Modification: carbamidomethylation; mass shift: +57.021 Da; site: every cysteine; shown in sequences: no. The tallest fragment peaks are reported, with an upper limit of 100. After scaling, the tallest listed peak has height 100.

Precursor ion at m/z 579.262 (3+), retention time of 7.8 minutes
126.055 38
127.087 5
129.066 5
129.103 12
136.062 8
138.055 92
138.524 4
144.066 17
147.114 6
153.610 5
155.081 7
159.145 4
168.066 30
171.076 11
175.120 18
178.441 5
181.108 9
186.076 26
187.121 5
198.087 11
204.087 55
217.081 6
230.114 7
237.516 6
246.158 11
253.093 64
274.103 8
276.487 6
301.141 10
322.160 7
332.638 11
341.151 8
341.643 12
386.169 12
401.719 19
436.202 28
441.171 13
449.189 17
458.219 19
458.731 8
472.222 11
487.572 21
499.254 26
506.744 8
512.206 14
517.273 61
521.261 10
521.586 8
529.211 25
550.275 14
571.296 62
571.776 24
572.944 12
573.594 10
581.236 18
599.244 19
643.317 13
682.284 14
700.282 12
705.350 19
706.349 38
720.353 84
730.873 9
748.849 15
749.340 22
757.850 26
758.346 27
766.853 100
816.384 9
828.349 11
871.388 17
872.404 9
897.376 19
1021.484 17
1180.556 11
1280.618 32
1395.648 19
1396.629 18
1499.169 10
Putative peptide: HDTSASTQSTPASSR, carrying O-linked sugar of composition HexNAc1 (+203.079 Da) at an undetermined site
Match probability: 90%
Measured neutral mass: 1734.764 Da
Interpreted peaks: ox HexNAc fragment = 138.055, ox HexNAc fragment = 144.066, ox HexNAc-2H2O = 168.066, y1 = 175.120, ox HexNAc-H2O = 186.076, ox HexNAc = 204.087, internal DT = 217.081, internal TQ = 230.114, b2 = 253.093, b7-H2O(2+) = 341.643, b4 = 441.171, b9-H2O(2+) = 449.189, y9-H2O(2+) = 458.731, y5-H2O = 499.254, b5 = 512.206, y5 = 517.273, b6-H2O = 581.236, b6 = 599.244, b7-H2O = 682.284, b7 = 700.282, y7 = 705.350, Y0(2+) = 766.853, y8-NH3 = 816.384, b8 = 828.349, b9-H2O = 897.376, y10 = 1021.484, y13 = 1280.618, y14 = 1395.648

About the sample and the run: Material from Mus musculus was analysed. Digestion protease: trypsin. MS/MS on Q Exactive, fragmentation by HCD.